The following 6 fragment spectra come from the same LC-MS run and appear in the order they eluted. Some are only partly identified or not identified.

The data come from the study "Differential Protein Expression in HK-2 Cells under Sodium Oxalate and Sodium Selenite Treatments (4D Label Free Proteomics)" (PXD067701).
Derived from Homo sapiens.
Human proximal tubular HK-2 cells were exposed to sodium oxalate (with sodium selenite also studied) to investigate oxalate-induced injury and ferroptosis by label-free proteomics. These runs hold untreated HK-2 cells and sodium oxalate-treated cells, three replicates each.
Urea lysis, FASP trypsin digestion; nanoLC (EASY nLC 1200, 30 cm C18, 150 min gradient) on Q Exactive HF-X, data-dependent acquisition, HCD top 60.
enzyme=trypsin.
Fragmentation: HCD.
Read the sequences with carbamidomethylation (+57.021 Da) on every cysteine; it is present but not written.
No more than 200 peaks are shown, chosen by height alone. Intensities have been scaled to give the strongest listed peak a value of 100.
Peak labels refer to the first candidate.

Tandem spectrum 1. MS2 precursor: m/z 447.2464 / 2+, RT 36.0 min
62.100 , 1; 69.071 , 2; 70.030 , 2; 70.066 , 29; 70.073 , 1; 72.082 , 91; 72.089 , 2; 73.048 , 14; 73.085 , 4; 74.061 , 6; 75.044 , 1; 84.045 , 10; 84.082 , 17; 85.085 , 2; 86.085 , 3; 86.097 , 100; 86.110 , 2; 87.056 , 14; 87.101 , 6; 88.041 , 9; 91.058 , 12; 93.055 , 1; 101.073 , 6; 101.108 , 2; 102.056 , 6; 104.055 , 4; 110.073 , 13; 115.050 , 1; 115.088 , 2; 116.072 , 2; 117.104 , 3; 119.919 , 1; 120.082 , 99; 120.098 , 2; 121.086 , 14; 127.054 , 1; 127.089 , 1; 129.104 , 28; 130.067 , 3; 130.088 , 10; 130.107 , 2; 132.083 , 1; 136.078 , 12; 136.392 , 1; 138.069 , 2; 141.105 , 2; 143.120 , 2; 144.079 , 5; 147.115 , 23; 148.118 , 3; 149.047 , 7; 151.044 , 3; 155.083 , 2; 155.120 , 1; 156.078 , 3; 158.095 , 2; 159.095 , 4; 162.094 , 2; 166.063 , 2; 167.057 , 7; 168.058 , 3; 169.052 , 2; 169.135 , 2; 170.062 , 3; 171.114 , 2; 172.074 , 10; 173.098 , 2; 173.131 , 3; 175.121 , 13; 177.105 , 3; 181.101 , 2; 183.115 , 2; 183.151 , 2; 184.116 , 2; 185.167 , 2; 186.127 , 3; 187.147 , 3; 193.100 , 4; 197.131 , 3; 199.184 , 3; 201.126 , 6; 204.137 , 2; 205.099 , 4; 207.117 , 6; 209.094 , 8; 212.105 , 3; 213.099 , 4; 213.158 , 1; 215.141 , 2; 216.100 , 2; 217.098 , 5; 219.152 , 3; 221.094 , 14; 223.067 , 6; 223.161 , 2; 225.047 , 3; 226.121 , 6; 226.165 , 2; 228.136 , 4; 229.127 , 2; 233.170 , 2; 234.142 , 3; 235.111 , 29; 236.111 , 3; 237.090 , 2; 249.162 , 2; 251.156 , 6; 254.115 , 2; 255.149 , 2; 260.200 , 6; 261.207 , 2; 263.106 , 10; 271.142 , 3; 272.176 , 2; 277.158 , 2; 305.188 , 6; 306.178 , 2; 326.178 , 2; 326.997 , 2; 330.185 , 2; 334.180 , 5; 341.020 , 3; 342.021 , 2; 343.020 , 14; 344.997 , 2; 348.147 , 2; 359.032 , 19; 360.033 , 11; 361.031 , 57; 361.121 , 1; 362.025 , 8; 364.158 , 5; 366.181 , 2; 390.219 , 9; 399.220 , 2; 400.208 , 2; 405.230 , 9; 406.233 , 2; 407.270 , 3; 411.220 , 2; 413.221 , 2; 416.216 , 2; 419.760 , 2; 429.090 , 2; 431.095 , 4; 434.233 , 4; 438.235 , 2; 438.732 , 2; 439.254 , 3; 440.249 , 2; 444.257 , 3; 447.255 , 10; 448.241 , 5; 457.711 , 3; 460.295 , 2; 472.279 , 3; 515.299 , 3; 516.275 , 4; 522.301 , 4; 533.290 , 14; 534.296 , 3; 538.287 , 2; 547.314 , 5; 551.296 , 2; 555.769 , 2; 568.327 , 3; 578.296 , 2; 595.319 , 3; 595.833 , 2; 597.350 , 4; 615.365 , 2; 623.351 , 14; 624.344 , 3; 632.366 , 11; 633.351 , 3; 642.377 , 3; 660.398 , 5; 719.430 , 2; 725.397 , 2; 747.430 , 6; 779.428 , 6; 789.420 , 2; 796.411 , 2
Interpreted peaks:
147.12  y1 +K
260.20  y2 +I
407.27  y3 +F
522.30  y4 +D
623.35  y5 +T
779.43  y7 +GV
390.22  y7++
172.07  b2 +NG
271.14  b3 +V
129.10  y1-H2O
130.09  y1-NH3
254.12  b3-NH3
87.06  a1
144.08  a2
438.24  p-H2O++
438.73  p-NH3++
173.13  int VT-CO
183.12  int VT-H2O
201.13  int VT
235.11  int DF-CO
263.11  int DF
364.16  int TDF
72.08  immonium V
74.06  immonium T
84.08  immonium K-NH3
86.10  immonium L/I
88.04  immonium D
101.11  immonium K
120.08  immonium F
73.09  immonium V iso1
85.09  immonium K-NH3 iso1
87.10  immonium L/I iso1
121.09  immonium F iso1
130.11  y1-H2O iso1
148.12  y1 iso1
236.11  int DF-CO iso1
Best hit: NGVTDFIK
Conf.: 90%

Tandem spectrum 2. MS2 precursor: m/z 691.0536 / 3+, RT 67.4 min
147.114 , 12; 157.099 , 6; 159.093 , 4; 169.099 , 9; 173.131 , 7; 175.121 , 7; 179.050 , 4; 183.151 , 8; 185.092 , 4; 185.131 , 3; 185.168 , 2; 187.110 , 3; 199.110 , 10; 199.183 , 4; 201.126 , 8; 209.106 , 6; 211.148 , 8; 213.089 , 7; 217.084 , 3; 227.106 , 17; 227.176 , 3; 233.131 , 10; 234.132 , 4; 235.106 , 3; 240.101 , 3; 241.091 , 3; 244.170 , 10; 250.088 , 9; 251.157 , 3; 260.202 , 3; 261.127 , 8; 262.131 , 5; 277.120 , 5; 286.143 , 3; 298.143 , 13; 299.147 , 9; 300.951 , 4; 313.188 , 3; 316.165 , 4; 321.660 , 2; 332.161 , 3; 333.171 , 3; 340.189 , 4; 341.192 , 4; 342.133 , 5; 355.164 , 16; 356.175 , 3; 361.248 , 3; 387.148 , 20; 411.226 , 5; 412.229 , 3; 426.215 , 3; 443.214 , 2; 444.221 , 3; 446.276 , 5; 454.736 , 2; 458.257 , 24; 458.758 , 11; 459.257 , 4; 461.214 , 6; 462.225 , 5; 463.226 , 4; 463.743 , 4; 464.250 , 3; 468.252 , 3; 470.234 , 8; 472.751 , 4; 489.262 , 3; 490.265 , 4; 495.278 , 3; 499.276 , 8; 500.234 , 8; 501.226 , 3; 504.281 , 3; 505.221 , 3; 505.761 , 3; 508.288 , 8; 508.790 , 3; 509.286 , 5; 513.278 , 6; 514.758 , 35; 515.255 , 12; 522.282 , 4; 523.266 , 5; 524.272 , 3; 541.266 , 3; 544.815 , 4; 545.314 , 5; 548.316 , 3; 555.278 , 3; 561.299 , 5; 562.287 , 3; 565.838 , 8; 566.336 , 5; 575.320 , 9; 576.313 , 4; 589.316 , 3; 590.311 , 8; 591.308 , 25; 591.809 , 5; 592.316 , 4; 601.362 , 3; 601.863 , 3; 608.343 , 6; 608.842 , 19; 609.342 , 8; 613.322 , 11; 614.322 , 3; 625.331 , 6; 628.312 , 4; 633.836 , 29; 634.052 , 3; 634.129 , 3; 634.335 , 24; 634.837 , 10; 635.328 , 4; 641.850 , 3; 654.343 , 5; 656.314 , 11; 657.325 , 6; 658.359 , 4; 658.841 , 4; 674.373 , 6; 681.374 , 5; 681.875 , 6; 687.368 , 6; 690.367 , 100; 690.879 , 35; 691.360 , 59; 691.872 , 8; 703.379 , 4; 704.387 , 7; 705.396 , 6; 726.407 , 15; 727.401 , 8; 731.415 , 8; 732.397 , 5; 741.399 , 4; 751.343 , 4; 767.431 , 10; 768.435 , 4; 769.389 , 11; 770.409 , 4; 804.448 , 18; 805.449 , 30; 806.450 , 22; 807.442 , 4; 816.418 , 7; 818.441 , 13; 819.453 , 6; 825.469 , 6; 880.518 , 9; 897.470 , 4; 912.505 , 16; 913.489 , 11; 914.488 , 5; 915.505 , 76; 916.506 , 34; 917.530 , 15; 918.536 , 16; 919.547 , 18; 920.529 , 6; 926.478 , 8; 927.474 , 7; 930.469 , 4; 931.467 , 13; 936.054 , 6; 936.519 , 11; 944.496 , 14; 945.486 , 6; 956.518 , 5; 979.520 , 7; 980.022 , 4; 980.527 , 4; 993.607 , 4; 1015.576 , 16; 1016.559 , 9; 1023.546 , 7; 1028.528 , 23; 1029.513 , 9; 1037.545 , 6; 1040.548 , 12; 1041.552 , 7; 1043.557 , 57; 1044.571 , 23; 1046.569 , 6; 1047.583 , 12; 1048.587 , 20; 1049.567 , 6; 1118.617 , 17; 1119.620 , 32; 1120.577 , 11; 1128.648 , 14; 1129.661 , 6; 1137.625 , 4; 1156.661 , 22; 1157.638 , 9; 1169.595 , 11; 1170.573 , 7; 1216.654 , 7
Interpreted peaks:
147.11  y1 +K
260.20  y2 +I
446.28  y3 +W
575.32  y4 +E
731.42  y6 +GV
818.44  y7 +S
915.51  y8 +P
458.26  y8++
979.52  y19++
201.13  b2 +LS
944.50  b10
472.75  b10++
1043.56  b11 +V
522.28  b11++
1156.66  b12 +I
286.14  b6-NH3++
769.39  b8-NH3
926.48  b10-H2O
463.74  b10-H2O++
513.28  b11-H2O++
897.47  b18-H2O++
173.13  a2
1128.65  a12
656.31  int PSGVEW
159.09  immonium W
458.76  y8++ iso1
459.26  y8++ iso2
916.51  y8 iso1
927.47  b10-H2O iso1
980.02  y19++ iso1
980.53  y19++ iso2
1129.66  a12 iso1
Best hit: LSSSGRPTASVIPSGVEWIK
Conf.: 99%

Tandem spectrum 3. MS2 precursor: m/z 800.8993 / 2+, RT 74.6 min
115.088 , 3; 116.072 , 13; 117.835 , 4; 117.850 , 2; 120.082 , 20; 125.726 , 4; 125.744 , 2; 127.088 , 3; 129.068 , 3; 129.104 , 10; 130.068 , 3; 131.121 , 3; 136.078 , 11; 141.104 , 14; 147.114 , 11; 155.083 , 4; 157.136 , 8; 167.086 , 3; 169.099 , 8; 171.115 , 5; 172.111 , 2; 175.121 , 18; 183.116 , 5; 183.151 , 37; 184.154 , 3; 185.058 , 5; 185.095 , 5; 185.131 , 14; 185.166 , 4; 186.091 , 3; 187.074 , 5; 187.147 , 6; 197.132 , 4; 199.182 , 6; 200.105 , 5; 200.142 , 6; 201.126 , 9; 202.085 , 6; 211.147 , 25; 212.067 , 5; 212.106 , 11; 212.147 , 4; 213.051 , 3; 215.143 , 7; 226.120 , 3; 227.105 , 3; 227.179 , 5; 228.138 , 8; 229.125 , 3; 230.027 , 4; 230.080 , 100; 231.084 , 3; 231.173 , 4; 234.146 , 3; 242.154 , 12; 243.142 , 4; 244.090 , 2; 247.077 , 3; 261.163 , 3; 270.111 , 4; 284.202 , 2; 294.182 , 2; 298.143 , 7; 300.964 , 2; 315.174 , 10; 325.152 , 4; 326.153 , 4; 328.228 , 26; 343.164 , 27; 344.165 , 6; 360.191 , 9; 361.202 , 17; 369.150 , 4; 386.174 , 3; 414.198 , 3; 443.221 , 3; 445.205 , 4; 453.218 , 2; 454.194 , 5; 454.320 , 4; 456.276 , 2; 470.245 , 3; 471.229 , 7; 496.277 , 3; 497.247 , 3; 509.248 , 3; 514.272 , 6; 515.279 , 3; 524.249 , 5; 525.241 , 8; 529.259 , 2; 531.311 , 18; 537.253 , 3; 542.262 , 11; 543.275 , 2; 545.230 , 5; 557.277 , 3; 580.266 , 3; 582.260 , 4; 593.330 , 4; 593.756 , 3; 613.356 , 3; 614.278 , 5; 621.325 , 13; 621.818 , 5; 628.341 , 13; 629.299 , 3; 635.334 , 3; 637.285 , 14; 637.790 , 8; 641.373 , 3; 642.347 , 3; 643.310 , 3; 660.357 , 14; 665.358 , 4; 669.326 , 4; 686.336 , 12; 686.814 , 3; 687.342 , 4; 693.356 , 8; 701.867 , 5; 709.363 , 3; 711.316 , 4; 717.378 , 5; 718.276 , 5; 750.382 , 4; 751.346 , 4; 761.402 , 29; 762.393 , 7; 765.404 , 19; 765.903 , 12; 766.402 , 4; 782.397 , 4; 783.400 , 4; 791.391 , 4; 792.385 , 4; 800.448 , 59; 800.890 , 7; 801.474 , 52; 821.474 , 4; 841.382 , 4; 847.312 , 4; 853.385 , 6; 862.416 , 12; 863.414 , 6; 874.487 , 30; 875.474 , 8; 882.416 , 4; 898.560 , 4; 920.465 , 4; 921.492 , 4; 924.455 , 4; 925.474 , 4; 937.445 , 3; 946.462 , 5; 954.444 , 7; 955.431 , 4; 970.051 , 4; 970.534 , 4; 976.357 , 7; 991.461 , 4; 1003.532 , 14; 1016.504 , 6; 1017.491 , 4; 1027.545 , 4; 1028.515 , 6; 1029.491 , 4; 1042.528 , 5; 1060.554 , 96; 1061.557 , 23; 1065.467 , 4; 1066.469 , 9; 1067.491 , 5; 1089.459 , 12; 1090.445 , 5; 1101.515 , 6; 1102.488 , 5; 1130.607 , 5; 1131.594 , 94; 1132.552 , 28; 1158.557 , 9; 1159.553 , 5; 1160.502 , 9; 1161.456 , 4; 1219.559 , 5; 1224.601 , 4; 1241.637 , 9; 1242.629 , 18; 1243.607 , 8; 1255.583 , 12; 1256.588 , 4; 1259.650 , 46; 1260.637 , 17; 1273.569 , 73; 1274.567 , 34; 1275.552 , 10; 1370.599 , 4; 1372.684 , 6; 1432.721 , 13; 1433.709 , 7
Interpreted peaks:
231.17  y2 +IV
328.23  y3 +P
185.13  b2 +LA
693.36  b6
853.39  b7 +C
954.44  b8 +T
1101.52  b9 +F
1158.56  b10 +G
1273.57  b11 +D
637.29  b11++
1370.60  b12 +P
542.26  b9-H2O++
157.14  a2
792.39  p-NH3++
120.08  immonium F
637.79  b11++ iso1
1159.55  b10 iso1
1274.57  b11 iso1
Best hit: LAIEEHCTFGDPIV
Conf.: 85%
Runners-up: other, 15%

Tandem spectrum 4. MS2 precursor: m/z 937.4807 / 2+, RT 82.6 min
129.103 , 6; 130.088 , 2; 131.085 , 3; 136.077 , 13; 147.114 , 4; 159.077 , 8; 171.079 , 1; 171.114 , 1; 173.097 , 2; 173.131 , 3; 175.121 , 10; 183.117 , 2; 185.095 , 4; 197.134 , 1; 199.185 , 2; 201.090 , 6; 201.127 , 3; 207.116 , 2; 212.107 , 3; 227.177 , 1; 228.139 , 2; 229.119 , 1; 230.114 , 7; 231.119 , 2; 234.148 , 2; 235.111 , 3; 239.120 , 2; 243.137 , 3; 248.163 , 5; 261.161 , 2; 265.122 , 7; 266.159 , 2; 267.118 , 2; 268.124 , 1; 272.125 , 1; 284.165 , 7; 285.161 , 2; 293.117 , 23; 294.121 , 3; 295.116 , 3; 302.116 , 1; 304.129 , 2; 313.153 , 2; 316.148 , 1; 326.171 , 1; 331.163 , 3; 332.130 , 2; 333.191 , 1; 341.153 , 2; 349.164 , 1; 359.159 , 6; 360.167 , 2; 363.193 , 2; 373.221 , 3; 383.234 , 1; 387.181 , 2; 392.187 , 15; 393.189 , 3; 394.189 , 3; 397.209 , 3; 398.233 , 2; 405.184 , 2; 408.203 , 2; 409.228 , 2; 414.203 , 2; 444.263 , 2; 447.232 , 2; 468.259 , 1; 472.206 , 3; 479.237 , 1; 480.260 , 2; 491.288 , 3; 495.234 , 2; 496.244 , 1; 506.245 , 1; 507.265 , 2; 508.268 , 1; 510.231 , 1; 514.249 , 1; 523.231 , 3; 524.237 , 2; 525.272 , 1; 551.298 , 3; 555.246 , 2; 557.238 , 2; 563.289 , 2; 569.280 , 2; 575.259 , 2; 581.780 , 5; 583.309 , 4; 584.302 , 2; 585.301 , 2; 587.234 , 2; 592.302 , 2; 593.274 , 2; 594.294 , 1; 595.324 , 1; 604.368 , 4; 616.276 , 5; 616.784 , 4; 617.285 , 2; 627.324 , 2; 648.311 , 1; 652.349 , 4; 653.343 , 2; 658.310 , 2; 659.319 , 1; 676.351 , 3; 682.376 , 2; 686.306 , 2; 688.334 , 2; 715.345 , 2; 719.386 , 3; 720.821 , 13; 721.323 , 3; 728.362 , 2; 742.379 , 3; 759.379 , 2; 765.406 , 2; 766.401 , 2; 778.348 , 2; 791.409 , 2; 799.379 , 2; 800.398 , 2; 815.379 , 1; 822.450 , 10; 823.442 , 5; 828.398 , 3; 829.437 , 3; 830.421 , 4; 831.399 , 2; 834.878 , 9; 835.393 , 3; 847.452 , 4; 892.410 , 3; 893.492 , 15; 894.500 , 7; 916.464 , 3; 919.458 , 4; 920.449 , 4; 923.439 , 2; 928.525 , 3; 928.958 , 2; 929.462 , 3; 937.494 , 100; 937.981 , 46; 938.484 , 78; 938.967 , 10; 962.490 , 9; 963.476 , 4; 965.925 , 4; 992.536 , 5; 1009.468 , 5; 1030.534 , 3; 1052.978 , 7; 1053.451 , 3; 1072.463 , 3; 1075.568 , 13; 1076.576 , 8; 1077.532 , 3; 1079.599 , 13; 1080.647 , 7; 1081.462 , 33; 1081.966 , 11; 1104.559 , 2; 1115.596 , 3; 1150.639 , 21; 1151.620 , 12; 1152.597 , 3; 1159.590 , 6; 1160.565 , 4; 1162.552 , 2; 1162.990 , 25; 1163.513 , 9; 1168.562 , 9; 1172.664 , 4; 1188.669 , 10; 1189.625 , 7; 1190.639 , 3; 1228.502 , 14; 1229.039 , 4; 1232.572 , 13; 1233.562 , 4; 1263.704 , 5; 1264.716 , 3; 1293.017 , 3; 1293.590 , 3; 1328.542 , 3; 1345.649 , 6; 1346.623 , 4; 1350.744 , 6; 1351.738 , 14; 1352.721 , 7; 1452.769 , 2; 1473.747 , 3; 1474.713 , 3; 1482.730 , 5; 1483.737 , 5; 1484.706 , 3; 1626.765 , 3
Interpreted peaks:
147.11  y1 +K
234.15  y2 +S
397.21  y3 +Y
583.31  y5 +SV
682.38  y6 +V
829.44  y7 +F
916.46  y8 +S
1030.53  y9 +N
1159.59  y10 +E
1345.65  y11 +W
201.13  b2 +VT
129.10  y1-H2O
130.09  y1-NH3
728.36  y12-H2O++
828.40  y14-H2O++
284.17  b3-H2O
383.23  b4-H2O
173.13  a2
928.96  p-NH3++
136.08  immonium Y
929.46  p-NH3++ iso1
Best hit: VTTVQWENSFVSVYSK
Conf.: 65%
Runners-up: other, 35%

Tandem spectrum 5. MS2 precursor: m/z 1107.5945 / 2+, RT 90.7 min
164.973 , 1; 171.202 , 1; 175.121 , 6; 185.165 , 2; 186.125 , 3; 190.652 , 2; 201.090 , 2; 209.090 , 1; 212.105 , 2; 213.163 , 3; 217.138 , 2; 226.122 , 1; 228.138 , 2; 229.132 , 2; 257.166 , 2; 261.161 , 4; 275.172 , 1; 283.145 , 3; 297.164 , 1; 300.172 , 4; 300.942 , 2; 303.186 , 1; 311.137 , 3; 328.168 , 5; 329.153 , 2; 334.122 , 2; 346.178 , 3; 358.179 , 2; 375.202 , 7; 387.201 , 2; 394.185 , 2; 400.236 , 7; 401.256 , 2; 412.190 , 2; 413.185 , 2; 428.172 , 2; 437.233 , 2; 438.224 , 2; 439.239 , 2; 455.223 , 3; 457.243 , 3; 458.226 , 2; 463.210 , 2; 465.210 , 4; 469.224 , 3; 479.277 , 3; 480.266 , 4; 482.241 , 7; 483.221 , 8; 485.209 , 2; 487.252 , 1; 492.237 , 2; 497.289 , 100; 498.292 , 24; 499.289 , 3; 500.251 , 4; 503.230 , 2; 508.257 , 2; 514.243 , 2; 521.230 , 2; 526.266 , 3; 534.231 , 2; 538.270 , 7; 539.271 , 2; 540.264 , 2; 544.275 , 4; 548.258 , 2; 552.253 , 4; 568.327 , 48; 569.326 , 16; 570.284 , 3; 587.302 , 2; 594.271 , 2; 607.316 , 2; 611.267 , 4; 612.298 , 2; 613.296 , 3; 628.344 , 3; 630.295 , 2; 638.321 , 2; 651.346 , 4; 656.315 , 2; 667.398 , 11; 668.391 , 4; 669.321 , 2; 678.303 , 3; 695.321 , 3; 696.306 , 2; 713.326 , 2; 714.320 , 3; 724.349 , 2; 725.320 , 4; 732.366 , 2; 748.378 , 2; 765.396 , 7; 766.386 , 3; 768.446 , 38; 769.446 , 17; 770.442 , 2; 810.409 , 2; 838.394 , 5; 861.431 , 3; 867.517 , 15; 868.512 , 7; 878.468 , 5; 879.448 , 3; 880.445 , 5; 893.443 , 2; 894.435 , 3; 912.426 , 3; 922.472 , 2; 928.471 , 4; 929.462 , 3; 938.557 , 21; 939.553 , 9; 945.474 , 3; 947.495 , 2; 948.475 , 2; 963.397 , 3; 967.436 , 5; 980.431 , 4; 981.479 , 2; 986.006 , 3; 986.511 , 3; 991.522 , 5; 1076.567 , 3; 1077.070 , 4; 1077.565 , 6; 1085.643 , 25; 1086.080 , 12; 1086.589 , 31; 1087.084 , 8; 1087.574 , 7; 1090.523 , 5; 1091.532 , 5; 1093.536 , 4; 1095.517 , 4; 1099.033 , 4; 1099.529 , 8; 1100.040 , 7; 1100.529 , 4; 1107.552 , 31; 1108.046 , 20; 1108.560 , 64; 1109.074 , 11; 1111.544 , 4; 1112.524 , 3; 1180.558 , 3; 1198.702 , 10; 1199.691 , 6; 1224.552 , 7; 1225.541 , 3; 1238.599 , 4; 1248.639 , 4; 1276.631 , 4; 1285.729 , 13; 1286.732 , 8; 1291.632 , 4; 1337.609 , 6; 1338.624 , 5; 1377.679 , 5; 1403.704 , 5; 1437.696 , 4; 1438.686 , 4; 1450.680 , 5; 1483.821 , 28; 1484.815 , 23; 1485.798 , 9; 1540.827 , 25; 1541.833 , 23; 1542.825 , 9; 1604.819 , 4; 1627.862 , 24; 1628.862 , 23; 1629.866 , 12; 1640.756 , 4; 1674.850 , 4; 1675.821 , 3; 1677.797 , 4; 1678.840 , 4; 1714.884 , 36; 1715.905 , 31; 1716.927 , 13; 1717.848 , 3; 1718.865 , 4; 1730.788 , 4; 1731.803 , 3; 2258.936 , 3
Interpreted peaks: no assignments
Best hit: unknown

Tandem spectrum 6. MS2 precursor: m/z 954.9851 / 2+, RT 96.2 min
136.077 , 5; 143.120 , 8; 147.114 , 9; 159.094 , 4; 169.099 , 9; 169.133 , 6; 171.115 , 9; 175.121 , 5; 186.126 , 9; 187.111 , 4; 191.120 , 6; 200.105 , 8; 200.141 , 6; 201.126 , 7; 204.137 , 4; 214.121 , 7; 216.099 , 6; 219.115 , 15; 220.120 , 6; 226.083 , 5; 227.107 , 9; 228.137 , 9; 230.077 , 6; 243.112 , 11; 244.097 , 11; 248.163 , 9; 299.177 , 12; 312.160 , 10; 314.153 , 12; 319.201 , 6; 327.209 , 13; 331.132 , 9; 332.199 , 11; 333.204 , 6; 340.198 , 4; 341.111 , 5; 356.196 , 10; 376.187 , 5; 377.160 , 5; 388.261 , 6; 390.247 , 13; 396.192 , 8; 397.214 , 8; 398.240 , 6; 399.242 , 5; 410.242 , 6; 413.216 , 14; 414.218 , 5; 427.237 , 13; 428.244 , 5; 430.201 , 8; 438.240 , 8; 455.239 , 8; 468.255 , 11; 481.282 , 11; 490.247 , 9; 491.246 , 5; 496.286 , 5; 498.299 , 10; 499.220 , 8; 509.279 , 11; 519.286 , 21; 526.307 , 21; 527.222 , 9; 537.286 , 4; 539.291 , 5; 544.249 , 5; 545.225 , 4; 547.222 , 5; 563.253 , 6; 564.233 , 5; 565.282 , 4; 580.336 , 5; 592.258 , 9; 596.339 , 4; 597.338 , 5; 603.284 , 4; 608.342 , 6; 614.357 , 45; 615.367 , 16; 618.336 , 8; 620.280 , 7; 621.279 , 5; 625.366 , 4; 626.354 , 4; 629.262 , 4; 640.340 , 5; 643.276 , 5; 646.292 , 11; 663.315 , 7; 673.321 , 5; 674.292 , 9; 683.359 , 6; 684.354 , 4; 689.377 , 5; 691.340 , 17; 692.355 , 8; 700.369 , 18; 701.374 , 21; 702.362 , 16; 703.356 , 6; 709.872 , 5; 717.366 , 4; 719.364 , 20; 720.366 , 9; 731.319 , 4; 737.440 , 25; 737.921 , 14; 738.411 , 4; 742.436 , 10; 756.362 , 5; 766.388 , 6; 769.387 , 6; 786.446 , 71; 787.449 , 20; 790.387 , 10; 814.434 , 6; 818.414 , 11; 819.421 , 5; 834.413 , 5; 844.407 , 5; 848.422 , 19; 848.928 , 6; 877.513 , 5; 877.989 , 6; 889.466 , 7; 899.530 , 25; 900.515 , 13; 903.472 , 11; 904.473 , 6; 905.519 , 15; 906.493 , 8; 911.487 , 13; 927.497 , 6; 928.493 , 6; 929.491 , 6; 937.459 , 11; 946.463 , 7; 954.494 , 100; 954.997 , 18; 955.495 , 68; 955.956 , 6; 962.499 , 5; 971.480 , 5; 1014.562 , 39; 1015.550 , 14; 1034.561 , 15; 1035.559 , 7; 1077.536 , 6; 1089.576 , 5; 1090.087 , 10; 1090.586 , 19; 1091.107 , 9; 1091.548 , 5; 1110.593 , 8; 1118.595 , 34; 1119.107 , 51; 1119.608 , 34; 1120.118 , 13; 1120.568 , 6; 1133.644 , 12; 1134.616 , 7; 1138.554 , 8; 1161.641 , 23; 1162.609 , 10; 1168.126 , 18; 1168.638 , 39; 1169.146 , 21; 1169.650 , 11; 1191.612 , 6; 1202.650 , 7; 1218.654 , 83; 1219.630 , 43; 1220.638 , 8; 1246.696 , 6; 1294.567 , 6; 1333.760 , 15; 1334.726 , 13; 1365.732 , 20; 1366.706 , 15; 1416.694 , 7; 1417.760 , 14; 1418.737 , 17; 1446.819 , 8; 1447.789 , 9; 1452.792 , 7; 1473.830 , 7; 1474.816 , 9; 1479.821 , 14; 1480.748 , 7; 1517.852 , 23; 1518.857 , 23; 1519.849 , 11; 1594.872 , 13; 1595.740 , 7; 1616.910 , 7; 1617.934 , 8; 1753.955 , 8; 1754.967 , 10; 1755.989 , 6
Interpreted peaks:
147.11  y1 +K
248.16  y2 +T
319.20  y3 +A
390.25  y4 +A
519.29  y5 +E
786.45  y8 +PAV
899.53  y9 +L
1014.56  y10 +D
1161.64  y11 +F
1218.65  y12 +G
1365.73  y13 +F
683.36  y13++
187.11  b2 +VS
430.20  b4 +QD
544.25  b5 +N
169.10  b2-H2O
527.22  b5-NH3
674.29  b6-NH3
731.32  b7-NH3
946.46  p-NH3++
787.45  y8 iso1
Best hit: VSQDNFGFDLPAVEAATK
Conf.: 99%